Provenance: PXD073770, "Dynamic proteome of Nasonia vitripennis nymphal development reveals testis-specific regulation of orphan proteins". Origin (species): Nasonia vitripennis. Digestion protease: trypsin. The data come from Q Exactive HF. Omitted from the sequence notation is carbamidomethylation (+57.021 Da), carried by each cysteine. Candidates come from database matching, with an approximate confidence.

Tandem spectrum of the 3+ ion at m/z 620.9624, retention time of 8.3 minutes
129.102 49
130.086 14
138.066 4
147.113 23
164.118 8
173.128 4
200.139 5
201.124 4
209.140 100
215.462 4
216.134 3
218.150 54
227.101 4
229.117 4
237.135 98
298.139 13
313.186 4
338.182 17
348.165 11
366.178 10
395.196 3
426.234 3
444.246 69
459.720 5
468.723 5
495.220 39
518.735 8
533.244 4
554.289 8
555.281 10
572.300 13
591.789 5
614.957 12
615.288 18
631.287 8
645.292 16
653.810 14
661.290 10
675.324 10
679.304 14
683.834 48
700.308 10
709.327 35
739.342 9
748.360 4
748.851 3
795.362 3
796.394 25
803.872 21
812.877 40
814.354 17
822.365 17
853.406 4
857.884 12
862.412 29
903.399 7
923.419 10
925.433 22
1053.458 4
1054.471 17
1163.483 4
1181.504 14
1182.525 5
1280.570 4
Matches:
1. HVEEPSKEESHQPEAK	secure, 99%
Modifications: none | Error: +0.2 ppm | Cleavages seen: 12 of 15 | From protein: PPM-type phosphatase domain-containing protein (A0A7M7G8C3) | Taxon: Nasonia vitripennis | Observed mass: 1859.865 Da | Residues the ladder does not order: P5-S6, S10-H11, P13-E14
Marked peaks: {"y1-H2O": 129.102, "y1-NH3": 130.086, "y1": 147.113, "y2-H2O": 200.139, "y2-NH3": 201.124, "a2": 209.140, "SK internal": 216.134, "y2": 218.150, "EP internal": 227.101, "VE internal": 229.117, "b2": 237.135, "PEA internal": 298.139, "PSK internal": 313.186, "a3": 338.182, "b3-H2O": 348.165, "b3": 366.178, "b7-H2O 2+": 395.196, "y4-H2O": 426.234, "y4": 444.246, "b8-H2O 2+": 459.720, "b8 2+": 468.723, "b4": 495.220, "y9-H2O 2+": 518.735, "b9 2+": 533.244, "y5-H2O": 554.289, "y5-NH3": 555.281, "y5": 572.300, "y10 2+": 591.789, "precursor-H2O 3+": 614.957, "precursor-NH3 3+": 615.288, "b11 2+": 645.292, "b6-H2O": 661.290, "y12-NH3 2+": 675.324, "b6": 679.304, "y12 2+": 683.834, "b12-H2O 2+": 700.308, "b12 2+": 709.327, "y13-H2O 2+": 739.342, "y13 2+": 748.360, "b13-H2O 2+": 748.851, "y7": 796.394, "y14-H2O 2+": 803.872, "y14 2+": 812.877, "b14 2+": 822.365, "y15-H2O 2+": 853.406, "b15 2+": 857.884, "y15 2+": 862.412, "y8": 925.433, "y9": 1054.471}